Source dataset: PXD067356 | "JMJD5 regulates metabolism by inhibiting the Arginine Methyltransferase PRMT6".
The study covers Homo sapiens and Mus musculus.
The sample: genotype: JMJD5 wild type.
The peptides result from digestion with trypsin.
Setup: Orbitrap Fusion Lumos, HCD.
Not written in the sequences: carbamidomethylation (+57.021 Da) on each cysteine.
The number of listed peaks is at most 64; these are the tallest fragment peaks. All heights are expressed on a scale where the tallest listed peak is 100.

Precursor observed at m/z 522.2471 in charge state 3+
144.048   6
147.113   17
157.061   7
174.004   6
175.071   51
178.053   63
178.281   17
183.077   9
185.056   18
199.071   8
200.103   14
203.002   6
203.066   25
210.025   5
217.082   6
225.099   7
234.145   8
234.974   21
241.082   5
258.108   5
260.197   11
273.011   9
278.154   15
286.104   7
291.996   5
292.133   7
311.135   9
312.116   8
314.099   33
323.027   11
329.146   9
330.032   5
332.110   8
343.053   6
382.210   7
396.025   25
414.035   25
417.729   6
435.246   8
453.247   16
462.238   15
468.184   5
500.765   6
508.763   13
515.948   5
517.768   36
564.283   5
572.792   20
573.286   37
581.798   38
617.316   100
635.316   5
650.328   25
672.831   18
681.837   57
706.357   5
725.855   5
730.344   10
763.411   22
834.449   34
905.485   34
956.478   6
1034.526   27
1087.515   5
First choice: DSEAQEAALSREMK - very strong
Modifications: none | Formula: C62H105N19O26S | Monoisotopic mass: 1563.7199 Da | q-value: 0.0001 | Source protein: TATA element modulatory factor (TMF1, P82094) | Location: 678-691 | Observed mass: 1563.719 Da | Residues whose order the peaks leave open: D1-S2, S10-E12
Fragment matches: {"y1": 147.113, "y2": 278.154, "y5": 650.328, "y6": 763.411, "y6 2+": 382.210, "y7": 834.449, "y7 2+": 417.729, "y8": 905.485, "y8 2+": 453.247, "y9": 1034.526, "y9 2+": 517.768, "y10 2+": 581.798, "y11 2+": 617.316, "y12 2+": 681.837, "b2": 203.066, "b3": 332.110, "y9-H2O 2+": 508.763, "y10-H2O 2+": 572.792, "y10-NH3 2+": 573.286, "y12-H2O 2+": 672.831, "b2-H2O": 185.056, "b3-H2O": 314.099, "a2": 175.071, "int SE-H2O": 199.071, "int AQ": 200.103, "int SE": 217.082, "int QE": 258.108, "int EAQ-H2O": 311.135, "int EAQ": 329.146}